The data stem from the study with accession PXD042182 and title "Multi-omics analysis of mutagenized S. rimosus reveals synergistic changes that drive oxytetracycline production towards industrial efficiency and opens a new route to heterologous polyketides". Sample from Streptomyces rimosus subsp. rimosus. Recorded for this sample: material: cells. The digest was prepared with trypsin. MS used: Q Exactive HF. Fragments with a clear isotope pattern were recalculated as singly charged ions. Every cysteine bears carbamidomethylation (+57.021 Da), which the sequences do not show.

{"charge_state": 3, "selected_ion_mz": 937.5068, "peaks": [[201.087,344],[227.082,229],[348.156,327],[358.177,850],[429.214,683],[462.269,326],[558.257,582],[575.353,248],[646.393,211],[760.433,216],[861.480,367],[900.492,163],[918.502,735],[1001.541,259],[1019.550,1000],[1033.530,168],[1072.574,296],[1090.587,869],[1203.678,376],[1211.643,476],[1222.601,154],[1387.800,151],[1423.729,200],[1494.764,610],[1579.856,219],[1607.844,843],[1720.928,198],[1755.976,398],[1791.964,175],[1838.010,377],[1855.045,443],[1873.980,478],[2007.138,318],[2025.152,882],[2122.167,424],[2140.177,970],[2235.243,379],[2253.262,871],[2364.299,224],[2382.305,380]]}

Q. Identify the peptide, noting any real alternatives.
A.
  [Gln->pyro-Glu]-QVFAELDGIVRPDAILATGTNALSVTR, very strong, 99%

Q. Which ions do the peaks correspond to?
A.
462.269,y4
575.353,y5
646.393,y6
760.433,y7
861.480,y8
918.502,y9
1019.550,y10
1090.587,y11
1203.678,y12
1387.800,y14
1755.976,y17
1855.045,y18
2025.152,y20
2140.177,y21
2253.262,y22
2382.305,y23
358.177,b3
429.214,b4
558.257,b5
1211.643,b11
1423.729,b13
1494.764,b14
1607.844,b15
1720.928,b16
1791.964,b17
900.492,y9-18
1001.541,y10-18
1072.574,y11-18
1838.010,y18-17
2007.138,y20-18
2122.167,y21-18
2235.243,y22-18
2364.299,y23-18
1579.856,a15
201.087,AE internal
348.156,FAE internal

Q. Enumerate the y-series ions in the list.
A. y4, y5, y6, y7, y8, y9, y10, y11, y12, y14, y17, y18, y20, y21, y22 and y23.

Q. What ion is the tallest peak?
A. You are looking at y10 at m/z 1019.550, which corresponds to the last 10 residues (TGTNALSVTR), charge 1+.

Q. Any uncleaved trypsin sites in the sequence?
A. There are none.